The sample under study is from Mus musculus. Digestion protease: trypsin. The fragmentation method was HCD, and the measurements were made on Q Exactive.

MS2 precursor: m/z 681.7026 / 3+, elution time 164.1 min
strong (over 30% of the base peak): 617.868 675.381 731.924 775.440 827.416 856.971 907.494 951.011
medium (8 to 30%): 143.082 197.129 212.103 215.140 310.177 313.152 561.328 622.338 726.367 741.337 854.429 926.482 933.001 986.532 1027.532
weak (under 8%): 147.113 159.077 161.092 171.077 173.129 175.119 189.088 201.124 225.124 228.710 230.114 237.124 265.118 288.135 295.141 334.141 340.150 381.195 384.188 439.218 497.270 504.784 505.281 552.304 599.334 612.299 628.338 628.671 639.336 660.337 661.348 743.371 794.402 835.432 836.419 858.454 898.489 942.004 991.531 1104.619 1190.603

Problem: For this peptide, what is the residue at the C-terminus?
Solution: R (arginine).

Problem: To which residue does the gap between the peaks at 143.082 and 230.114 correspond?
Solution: Here the gap is 87.032, a match for serine (S) with its residue mass of 87.032.

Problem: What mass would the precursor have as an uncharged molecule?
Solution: Multiplying (m/z − 1.00728) by 3 gives a neutral mass of 2042.086 Da.

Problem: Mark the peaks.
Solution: b2 (143.082) | AS internal (159.077) | ST-CO internal (161.092) | ST-H2O internal (171.077) | SL-CO internal (173.129) | y1 (175.119) | ST internal (189.088) | SL internal (201.124) | b3-H2O (212.103) | b3 (230.114) | TY-CO internal (237.124) | TY internal (265.118) | b4-H2O (313.152) | y9++ (504.784) | y10++ (561.328) | y11++ (617.868) | y12++ (675.381) | y13++ (731.924) | y14++ (775.440) | y15++ (856.971) | y16-H2O++ (898.489) | y16++ (907.494) | b18-NH3++ (926.482) | y17-H2O++ (942.004) | y17++ (951.011) | y18++ (986.532) | y9-NH3 (991.531) | y10-NH3 (1104.619)

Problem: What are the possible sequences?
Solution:
- AASTYSLDILYSGSGILRR: almost certain
Another precursor seems to contribute: EIDPGTQLYTVTSSLEYK/3 at m/z 682.01, with y1 (147.113) | y2 (310.177) | y3 (439.218) | y4 (552.304) | y5 (639.336) | y6 (726.367) | y7 (827.416) | b8 (854.429) | y9 (1027.532) | y10 (1190.603)